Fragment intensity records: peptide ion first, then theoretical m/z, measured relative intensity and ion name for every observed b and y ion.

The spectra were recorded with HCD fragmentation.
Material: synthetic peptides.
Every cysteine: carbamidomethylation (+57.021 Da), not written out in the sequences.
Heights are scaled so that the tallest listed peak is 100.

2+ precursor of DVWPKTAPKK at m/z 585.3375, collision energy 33
[
147.11,78 "y1"
215.10,18 "b2"
275.21,5 "y2"
336.72,2 "y6(2+)"
372.26,18 "y3"
385.25,20 "y7(2+)"
401.18,8 "b3"
443.30,5 "y4"
478.29,50 "y8(2+)"
544.35,11 "y5"
672.44,10 "y6"
769.49,100 "y7"
798.41,8 "b7"
955.57,11 "y8"
]

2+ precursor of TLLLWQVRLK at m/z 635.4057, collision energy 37
[
147.11,7 "y1"
215.14,100 "b2"
260.20,4 "y2"
328.22,35 "b3"
415.26,8 "y6(2+)"
416.30,8 "y3"
441.31,2 "b4"
471.80,5 "y7(2+)"
515.37,13 "y4"
528.34,5 "y8(2+)"
627.39,3 "b5"
643.42,38 "y5"
829.50,88 "y6"
942.59,52 "y7"
1010.61,1 "b8"
1055.67,42 "y8"
]

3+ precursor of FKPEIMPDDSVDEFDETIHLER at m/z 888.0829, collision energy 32
[
175.12,20 "y1"
276.17,41 "b2"
277.66,13 "y4(2+)"
304.16,14 "y2"
417.25,31 "y3"
449.24,5 "y7(2+)"
554.30,68 "y4"
580.29,17 "y9(2+)"
667.39,25 "y5"
702.33,6 "y11(2+)"
746.39,14 "b6"
768.44,38 "y6"
897.48,32 "y7"
910.40,6 "y15(2+)"
958.93,100 "y16(2+)"
1012.51,47 "y8"
1024.45,34 "y17(2+)"
1080.99,12 "y18(2+)"
1159.57,40 "y9"
1194.04,35 "y20(2+)"
1288.62,23 "y10"
1403.64,41 "y11"
1502.71,6 "y12"
1503.67,5 "b13"
1589.74,10 "y13"
1916.85,11 "y16"
]

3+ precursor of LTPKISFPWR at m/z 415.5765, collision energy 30
[
175.12,22 "y1"
215.14,29 "b2"
229.63,25 "y3(2+)"
361.20,16 "y2"
440.29,3 "b4"
458.25,79 "y3"
467.27,21 "y7(2+)"
515.80,29 "y8(2+)"
566.32,6 "y9(2+)"
605.32,16 "y4"
640.40,3 "b6"
692.35,77 "y5"
805.44,100 "y6"
933.53,18 "y7"
]

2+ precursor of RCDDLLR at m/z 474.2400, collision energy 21
[
175.12,39 "y1"
401.29,89 "y3"
432.17,33 "b3"
516.31,33 "y4"
547.19,100 "b4"
631.34,3 "y5"
660.28,13 "b5"
773.36,40 "b6"
791.37,11 "y6"
]

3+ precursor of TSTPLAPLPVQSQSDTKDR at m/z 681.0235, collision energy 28
[
175.12,4 "y1"
189.09,4 "b2"
260.15,1 "y4(2+)"
290.13,2 "b3"
361.18,1 "y6(2+)"
418.24,1 "y3"
468.72,3 "y8(2+)"
500.27,1 "b5"
519.29,4 "y4"
532.75,4 "y9(2+)"
571.31,2 "b6"
582.29,1 "y10(2+)"
630.81,53 "y11(2+)"
634.32,2 "y5"
687.35,5 "y12(2+)"
721.35,6 "y6"
735.88,100 "y13(2+)"
771.40,62 "y14(2+)"
827.94,15 "y15(2+)"
849.41,3 "y7"
876.46,65 "b17(2+)"
876.47,65 "y16(2+)"
926.99,6 "y17(2+)"
936.44,8 "y8"
970.51,1 "y18(2+)"
1064.50,4 "y9"
1163.57,1 "y10"
1260.62,12 "y11"
1373.70,1 "y12"
1470.75,3 "y13"
]

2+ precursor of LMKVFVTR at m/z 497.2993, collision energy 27
[
175.12,6 "y1"
245.13,14 "b2"
276.17,4 "y2"
373.23,9 "b3"
375.24,100 "y3"
375.24,100 "y6(2+)"
440.76,38 "y7(2+)"
472.30,25 "b4"
522.30,77 "y4"
619.36,2 "b5"
621.37,96 "y5"
749.47,86 "y6"
880.51,14 "y7"
]

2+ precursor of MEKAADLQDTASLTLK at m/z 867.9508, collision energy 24
[
147.11,15 "y1"
260.20,11 "y2"
261.09,9 "b2"
361.24,19 "y3"
389.19,11 "b3"
460.22,35 "b4"
531.26,30 "b5"
561.36,7 "y5"
646.29,29 "b6"
733.45,12 "y7"
737.91,100 "y14(2+)"
759.37,18 "b7"
794.90,6 "b15(2+)"
802.43,17 "y15(2+)"
848.47,24 "y8"
887.43,16 "b8"
976.53,36 "y9"
1002.46,10 "b9"
1089.61,38 "y10"
1204.64,33 "y11"
1275.68,54 "y12"
1346.72,63 "y13"
1374.66,6 "b13"
1588.79,8 "b15"
]

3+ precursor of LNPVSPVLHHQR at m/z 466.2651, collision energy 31
[
175.12,78 "y1"
228.13,32 "b2"
440.24,23 "y3"
443.75,42 "y7(2+)"
487.27,100 "y8(2+)"
536.80,12 "y9(2+)"
577.30,35 "y4"
585.33,49 "y10(2+)"
690.38,19 "y5"
886.50,24 "y7"
973.53,23 "y8"
]

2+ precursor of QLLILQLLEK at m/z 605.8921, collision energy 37
[
147.11,21 "y1"
242.15,80 "b2"
276.16,24 "y2"
355.23,100 "b3"
372.24,1 "y6(2+)"
389.24,33 "y3"
428.78,1 "y7(2+)"
468.32,32 "b4"
502.32,31 "y4"
581.40,13 "b5"
630.38,16 "y5"
743.47,45 "y6"
822.54,1 "b7"
856.55,20 "y7"
969.63,18 "y8"
1064.67,1 "b9"
1082.72,2 "y9"
]